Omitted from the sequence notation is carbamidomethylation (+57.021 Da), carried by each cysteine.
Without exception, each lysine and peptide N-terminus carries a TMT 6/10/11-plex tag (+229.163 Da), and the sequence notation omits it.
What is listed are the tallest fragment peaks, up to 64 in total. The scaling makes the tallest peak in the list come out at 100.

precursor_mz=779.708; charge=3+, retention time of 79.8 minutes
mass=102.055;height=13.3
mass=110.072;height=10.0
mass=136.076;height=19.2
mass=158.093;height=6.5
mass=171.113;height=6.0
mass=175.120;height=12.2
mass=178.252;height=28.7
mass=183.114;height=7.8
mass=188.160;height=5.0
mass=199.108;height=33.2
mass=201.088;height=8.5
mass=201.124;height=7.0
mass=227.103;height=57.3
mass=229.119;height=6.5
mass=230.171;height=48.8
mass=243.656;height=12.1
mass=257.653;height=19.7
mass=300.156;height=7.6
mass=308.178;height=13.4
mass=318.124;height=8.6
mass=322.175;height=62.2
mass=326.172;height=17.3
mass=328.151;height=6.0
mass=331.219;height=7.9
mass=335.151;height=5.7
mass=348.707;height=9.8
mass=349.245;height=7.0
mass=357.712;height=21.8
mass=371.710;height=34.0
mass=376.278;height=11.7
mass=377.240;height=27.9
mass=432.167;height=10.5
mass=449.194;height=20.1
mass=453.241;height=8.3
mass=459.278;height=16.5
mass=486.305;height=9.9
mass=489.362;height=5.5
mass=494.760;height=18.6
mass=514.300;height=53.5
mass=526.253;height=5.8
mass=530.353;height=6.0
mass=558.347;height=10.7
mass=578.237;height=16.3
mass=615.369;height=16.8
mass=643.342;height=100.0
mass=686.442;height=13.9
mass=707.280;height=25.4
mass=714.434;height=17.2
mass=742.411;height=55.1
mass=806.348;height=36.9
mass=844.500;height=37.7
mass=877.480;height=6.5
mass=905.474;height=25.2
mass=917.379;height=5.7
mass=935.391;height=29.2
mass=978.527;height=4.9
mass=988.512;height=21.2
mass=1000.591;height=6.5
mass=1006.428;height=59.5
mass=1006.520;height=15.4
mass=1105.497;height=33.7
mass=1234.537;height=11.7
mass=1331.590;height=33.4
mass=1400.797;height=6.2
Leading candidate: FHEVYTPEVAEVEENCR
ID confidence: confident, 99%
Runners-up: n/a
Molecular formula: C99[13C]4H154N25[15N]O34S
Calculated monoisotopic mass: 2336.0946 Da
Explained intensity: 80%
Source protein: Tryptophan--tRNA ligase (Dhaf_3426, B8FPL2)
Species: Desulfitobacterium hafniense
Order not fixed by the main ion series: none
What each peak is: 643.342 = b3, 322.175 = b3++, 1006.428 = y8, 227.103 = internal PE, 742.411 = b4, 514.300 = b2, 230.171 = whole tag, 806.348 = y6, 371.710 = b4++, 1105.497 = y9, 1331.590 = y11, 199.108 = internal TP, 935.391 = y7, 377.240 = b1, 707.280 = y5, 905.474 = b5, 988.512 = b6-H2O, 449.194 = y3, 257.653 = b2++, 136.076 = Y immonium, 494.760 = b6-H2O++, 326.172 = internal PEV, 578.237 = y4, 1006.520 = b6, 102.055 = E immonium, 175.120 = y1, 1234.537 = y10, 432.167 = y3-NH3, 110.072 = H immonium, 486.305 = a2, 318.124 = y2-NH3, 201.088 = internal AE, 453.241 = b5++, 300.156 = internal EVA, 201.124 = internal EV-CO, 349.245 = a1, 229.119 = internal EV, 877.480 = a5, 158.093 = y1-NH3, 328.151 = internal TPE, 171.113 = internal VA, 526.253 = internal PEVAE, 917.379 = y7-H2O, 335.151 = y2, 978.527 = a6
Likely co-fragmented peptide: TQVGVPEELK, 2+, precursor 779.47. Ions: 376.278 = y1, 459.278 = b2, 489.362 = y2, 558.347 = b3, 615.369 = b4, 714.434 = b5, 844.500 = y5, 1000.591 = y7

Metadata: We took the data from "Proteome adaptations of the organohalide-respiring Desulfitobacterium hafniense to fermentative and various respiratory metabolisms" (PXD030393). Organism of origin: Desulfitobacterium hafniense DCB-2. Sample details: strain: DCB-2; material: cells; extract: OFF-Gel peptide fraction; fraction: 02. The protease used was trypsin. MS2 spectra: HCD, acquired on Orbitrap Fusion Lumos.